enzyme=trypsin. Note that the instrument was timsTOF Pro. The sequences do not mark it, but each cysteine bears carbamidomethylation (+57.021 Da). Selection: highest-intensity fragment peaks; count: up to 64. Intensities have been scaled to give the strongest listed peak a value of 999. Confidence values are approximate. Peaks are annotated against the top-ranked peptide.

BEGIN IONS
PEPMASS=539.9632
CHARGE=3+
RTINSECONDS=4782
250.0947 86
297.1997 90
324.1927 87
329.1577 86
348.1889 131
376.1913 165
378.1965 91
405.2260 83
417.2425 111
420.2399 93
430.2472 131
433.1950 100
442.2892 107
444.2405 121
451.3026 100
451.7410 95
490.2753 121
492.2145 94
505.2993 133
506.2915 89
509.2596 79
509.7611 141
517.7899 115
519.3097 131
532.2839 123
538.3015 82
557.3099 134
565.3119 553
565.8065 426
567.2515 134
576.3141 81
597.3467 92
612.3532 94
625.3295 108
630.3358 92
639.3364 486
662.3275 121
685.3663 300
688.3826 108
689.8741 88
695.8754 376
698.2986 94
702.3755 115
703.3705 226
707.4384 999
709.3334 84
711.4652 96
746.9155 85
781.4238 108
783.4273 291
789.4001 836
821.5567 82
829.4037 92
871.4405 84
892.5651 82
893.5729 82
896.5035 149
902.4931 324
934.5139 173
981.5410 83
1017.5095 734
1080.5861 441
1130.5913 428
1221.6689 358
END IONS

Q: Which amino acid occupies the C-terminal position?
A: That is arginine (R).

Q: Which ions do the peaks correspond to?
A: y4 565.3119, y5 702.3755, y6 789.4001, y7 902.4931, y7²⁺ 451.7410, y8 1017.5095, y8²⁺ 509.2596, y9 1130.5913, y9²⁺ 565.8065, y10²⁺ 639.3364, y11²⁺ 695.8754, y10-H2O²⁺ 630.3358, b3-NH3 324.1927

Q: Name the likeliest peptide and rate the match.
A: NLLFLDLSHNYIR
Conf.: 99%